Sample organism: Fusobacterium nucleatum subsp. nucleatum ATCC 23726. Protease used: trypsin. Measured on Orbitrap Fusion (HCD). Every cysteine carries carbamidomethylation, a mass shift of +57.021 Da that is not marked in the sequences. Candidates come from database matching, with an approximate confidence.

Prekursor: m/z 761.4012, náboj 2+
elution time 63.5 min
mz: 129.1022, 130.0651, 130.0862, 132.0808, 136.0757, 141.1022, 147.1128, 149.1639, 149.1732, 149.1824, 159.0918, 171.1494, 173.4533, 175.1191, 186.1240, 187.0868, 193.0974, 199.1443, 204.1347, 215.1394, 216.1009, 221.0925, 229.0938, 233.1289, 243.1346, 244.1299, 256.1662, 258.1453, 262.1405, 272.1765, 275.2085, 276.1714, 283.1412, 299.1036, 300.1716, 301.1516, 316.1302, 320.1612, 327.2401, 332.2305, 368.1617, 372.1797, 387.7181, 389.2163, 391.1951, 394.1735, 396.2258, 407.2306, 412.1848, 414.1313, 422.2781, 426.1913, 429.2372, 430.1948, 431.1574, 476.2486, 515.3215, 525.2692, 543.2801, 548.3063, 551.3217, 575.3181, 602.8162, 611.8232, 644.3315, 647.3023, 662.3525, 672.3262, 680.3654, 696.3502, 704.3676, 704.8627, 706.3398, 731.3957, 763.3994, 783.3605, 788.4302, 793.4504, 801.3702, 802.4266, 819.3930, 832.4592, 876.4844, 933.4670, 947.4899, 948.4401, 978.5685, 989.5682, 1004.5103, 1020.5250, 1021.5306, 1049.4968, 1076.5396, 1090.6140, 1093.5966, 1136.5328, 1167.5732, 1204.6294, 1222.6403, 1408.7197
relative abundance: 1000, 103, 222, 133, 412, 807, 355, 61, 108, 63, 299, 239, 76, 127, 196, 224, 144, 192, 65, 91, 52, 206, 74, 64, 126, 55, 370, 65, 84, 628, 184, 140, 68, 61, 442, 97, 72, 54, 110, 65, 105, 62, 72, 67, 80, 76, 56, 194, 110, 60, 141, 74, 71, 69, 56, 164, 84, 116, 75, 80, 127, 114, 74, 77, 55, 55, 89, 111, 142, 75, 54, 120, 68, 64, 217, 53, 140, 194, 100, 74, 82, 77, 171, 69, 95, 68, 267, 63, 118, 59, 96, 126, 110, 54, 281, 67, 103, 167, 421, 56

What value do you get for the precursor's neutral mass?
It is 1520.788 Da, since (m/z − 1.00728) × 2 gives that value.

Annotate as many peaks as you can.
{"147.1128": "y1+", "275.2085": "y2+", "422.2781": "y3+", "551.3217": "y4+", "680.3654": "y5+", "793.4504": "y6+", "978.5685": "y8+", "1093.5966": "y9+", "1222.6403": "y10+", "611.8232": "y10++", "1408.7197": "y11+", "704.8627": "y11++", "300.1716": "b2+", "129.1022": "y1-H2O+", "130.0862": "y1-NH3+", "662.3525": "y5-H2O+", "1204.6294": "y10-H2O+", "602.8162": "y10-H2O++", "696.3502": "y11-NH3++", "272.1765": "a2+", "301.1516": "internal-DGK", "372.1797": "internal-LEE", "430.1948": "internal-EDGK", "431.1574": "internal-WED", "159.0918": "W immonium"}

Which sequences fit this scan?
LWEDGKLEEFKK [confident]

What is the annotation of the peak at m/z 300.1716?
m/z 300.1716 is b2+: the first 2 residues (LW), charge 1+.

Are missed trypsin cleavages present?
2 altogether: after K6 and K11.

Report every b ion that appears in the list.
b2.